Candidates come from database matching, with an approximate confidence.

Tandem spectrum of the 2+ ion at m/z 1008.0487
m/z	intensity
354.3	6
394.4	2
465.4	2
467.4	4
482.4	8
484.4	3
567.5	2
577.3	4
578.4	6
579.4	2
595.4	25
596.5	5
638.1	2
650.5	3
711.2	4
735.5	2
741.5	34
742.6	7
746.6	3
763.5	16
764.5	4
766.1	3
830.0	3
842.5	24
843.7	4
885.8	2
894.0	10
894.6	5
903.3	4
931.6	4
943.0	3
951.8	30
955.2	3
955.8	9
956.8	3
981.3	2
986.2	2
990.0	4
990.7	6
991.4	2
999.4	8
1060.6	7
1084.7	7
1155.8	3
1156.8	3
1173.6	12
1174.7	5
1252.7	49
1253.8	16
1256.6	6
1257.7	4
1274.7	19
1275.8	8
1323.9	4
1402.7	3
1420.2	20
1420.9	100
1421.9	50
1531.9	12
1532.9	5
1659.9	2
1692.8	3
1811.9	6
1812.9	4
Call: not identified
Observed mass: 2014.083 Da

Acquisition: Source species: Saccharomyces cerevisiae. The study looks for older proteins that are asymmetrically kept by budding yeast mother cells during division. Cells were synchronized in G1 with alpha-factor mating pheromone, then grown through one cycle while newly made proteins were labelled with a stable isotope amino acid. Mother and daughter cells were then separated and analysed in three datasets, each split into fractions. Sample details: material: mother cells; treatment: alpha-factor synchronization; time: one cell cycle after G1 release; fraction: fraction 12. Protease: trypsin. Instrument for these spectra: LTQ Orbitrap. Low-resolution MS/MS; allow 0.5 m/z on fragment masses.